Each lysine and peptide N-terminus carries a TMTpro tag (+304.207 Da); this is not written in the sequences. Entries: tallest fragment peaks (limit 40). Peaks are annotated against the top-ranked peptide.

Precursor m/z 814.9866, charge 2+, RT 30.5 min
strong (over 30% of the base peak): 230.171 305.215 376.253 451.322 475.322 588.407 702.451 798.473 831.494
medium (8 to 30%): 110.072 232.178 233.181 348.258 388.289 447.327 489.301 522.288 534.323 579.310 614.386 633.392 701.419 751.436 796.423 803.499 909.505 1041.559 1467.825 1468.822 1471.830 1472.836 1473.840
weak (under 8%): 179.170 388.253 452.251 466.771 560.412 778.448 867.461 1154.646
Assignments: 451.322 is y1 | 614.386 is y2 | 701.419 is y3 | 798.473 is y4 | 1041.559 is y6 | 1154.646 is y7 | 376.253 is b1 | 475.322 is b2 | 588.407 is b3 | 702.451 is b4 | 831.494 is b5 | 909.505 is y5-H2O | 348.258 is a1 | 447.327 is a2 | 560.412 is a3 | 803.499 is a5 | 305.215 is whole tag
Likeliest peptide: AVINEPSYK
Reliability: very strong
Other contenders: none close
Modifications: only the fixed ones; Molecular formula: C62[13C]14H123N13[15N]4O21; Calculated mass: 1627.9431 Da; Precursor mass error: +9.6 ppm; Intensity explained: 67%; Bond coverage: 8 of 8; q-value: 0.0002; Source protein: UDP-glucuronosyltransferase 2A3 (Ugt2a3, Q8BWQ1); Protein's organism: Mus musculus

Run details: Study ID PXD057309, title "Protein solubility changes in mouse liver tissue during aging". The sample is from Mus musculus. The sample: run type: fraction series; material: liver; fraction: 40. Protease for the digest: trypsin. These are HCD spectra acquired on Orbitrap Exploris 480.